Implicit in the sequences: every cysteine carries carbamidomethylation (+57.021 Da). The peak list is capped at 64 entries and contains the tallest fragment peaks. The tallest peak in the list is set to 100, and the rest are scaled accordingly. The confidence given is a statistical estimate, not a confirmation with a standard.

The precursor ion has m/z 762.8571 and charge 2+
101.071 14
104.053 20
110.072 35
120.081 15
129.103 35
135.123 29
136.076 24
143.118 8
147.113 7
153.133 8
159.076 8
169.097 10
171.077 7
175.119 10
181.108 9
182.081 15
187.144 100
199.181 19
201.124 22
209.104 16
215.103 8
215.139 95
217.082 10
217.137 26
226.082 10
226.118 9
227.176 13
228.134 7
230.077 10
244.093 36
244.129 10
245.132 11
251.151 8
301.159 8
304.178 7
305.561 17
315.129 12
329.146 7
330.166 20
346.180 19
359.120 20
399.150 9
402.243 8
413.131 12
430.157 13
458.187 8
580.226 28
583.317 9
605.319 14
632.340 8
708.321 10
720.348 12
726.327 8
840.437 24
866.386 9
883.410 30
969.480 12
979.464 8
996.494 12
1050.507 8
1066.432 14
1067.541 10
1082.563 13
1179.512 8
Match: TLMLNEDKPADDY (0.90)
PTMs: none
Formula: C65H101N15O25S
Share of listed intensity explained: 34%
Cleavage: one end was not made by the enzyme
Peak labels:
- y1, 182.081
- y5, 580.226
- y6, 708.321
- y9, 1066.432
- y10, 1179.512
- b2, 215.139
- b3, 346.180
- a2, 187.144
- int(NED), 359.120
- int(PADD), 399.150
- imm. M, 104.053
- imm. Y, 136.076

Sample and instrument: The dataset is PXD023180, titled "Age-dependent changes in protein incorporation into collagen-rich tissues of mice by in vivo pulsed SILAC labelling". The sample originates from Mus musculus. Conditions of this sample: treatment: pulsed SILAC heavy lysine diet. Proteins were cut into peptides with trypsin. Fragmentation mode: HCD.